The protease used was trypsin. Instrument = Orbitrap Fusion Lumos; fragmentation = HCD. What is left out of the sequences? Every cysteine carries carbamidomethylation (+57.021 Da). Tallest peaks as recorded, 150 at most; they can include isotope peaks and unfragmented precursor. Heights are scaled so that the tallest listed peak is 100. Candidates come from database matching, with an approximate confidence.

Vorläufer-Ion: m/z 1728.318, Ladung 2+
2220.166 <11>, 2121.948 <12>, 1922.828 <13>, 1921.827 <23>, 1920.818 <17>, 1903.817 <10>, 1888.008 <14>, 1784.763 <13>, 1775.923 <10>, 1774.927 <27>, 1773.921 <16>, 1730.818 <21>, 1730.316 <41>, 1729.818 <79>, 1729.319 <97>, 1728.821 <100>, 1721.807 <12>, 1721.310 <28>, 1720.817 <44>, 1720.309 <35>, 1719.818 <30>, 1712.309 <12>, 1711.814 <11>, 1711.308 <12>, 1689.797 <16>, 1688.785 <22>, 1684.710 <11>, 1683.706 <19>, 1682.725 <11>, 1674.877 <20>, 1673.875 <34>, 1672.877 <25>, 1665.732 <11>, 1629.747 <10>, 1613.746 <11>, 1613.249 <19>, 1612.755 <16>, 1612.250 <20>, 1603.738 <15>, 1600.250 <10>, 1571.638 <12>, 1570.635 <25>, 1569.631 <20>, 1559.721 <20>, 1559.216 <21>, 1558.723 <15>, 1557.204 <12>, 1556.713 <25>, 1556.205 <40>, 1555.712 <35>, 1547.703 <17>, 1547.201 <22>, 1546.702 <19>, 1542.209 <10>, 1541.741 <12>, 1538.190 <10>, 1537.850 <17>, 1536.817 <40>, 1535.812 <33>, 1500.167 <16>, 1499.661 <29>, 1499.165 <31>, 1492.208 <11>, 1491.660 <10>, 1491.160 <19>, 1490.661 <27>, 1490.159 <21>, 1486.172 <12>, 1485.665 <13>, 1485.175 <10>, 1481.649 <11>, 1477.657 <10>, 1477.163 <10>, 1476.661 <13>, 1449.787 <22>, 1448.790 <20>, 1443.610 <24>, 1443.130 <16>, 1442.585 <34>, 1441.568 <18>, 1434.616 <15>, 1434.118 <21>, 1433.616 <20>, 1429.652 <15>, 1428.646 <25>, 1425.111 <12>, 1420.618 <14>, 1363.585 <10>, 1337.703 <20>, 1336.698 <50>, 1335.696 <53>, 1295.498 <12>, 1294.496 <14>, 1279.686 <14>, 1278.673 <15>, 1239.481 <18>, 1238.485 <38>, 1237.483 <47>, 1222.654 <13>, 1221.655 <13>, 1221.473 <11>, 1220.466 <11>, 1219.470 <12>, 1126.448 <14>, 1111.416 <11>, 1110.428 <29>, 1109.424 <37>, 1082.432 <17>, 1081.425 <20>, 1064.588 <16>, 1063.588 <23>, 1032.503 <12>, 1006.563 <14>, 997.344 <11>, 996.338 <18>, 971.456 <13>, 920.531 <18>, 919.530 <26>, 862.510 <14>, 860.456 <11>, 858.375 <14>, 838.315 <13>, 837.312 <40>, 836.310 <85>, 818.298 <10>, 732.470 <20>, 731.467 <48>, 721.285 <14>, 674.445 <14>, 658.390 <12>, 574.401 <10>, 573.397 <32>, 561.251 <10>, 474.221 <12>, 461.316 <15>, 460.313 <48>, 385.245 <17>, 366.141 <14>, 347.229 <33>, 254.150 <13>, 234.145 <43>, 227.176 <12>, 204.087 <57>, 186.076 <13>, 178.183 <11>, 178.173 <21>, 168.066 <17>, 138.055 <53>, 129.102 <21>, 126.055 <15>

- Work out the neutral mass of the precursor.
  3454.621 Da; that is (m/z − 1.00728) times 2.

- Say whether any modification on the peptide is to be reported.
  No modification to report.

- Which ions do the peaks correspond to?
  - y2+ +SK, 234.145
- y3+ +I, 347.229
- y4+ +L, 460.313
- y5+ +L, 573.397
- y6+ +T, 674.445
- y7+ +G, 731.467
- y8+ +M, 862.510
- y9+ +G, 919.530
- y10+ +S, 1006.563
- y11+ +G, 1063.588
- y13+ +GT, 1221.655
- y14+ +G, 1278.673
- y15+ +G, 1335.696
- y16+ +L, 1448.790
- y17+ +S, 1535.812
- y18+ +H, 1672.877
- y19+ +T, 1773.921
- b4+, 474.221
- b5+ +S, 561.251
- b6+ +C, 721.285
- b7+ +D, 836.310
- b8+ +C, 996.338
- b9+ +L, 1109.424
- b10+ +Q, 1237.483
- b11+ +G, 1294.496
- b12+ +F, 1441.568
- b13+ +Q, 1569.631
- b14+ +L, 1682.725
- b16+ +TH, 1920.818
- y1-H2O+, 129.102
- b7-H2O+, 818.298
- b10-H2O+, 1219.470
- b28-NH3++, 1433.616
- b29-NH3++, 1490.159
- b30-NH3++, 1546.702
- a9+, 1081.425
- parent-NH3++, 1719.818
- int LL, 227.176
- int GTLL, 385.245
- y4+ isotope, 461.316
- y5+ isotope, 574.401
- y7+ isotope, 732.470
- b7+ isotope, 837.312
- b7+ 2nd isotope, 838.315
- y9+ isotope, 920.531
- b8+ isotope, 997.344
- y11+ isotope, 1064.588
- a9+ isotope, 1082.432
- b9+ isotope, 1110.428
- b10-H2O+ isotope, 1220.466
- b10-H2O+ 2nd isotope, 1221.473
- y13+ isotope, 1222.654
- b10+ isotope, 1238.485
- b10+ 2nd isotope, 1239.481
- y14+ isotope, 1279.686
- b11+ isotope, 1295.498
- y15+ isotope, 1336.698
- y15+ 2nd isotope, 1337.703
- b28-NH3++ isotope, 1434.118
- b28-NH3++ 2nd isotope, 1434.616
- y16+ isotope, 1449.787
- b29-NH3++ isotope, 1490.661
- b29-NH3++ 2nd isotope, 1491.160
- b29-NH3++ 3rd isotope, 1491.660
- y17+ isotope, 1536.817
- b30-NH3++ isotope, 1547.201
- b30-NH3++ 2nd isotope, 1547.703
- b13+ isotope, 1570.635
- b13+ 2nd isotope, 1571.638
- y18+ isotope, 1673.875
- y18+ 2nd isotope, 1674.877
- parent-NH3++ isotope, 1720.309
- parent-NH3++ 2nd isotope, 1720.817
- parent-NH3++ 3rd isotope, 1721.310
- y19+ isotope, 1774.927
- y19+ 2nd isotope, 1775.923
- b16+ isotope, 1921.827
- b16+ 2nd isotope, 1922.828

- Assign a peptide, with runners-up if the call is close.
  KESESCDCLQGFQLTHSLGGGTGSGMGTLLISK (confidence 99%)

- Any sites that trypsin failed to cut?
  1 altogether: after K1.

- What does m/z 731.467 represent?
  m/z 731.467 is identified as y7+, representing the last 7 residues (GTLLISK), charge 1+.

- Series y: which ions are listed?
  y2, y3, y4, y5, y6, y7, y8, y9, y10, y11, y13, y14, y15, y16, y17, y18 and y19.

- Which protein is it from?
  Tubulin beta-1 chain (P09203, Gallus gallus), residues 122 to 154; the same sequence is also encoded elsewhere (other genes: 7).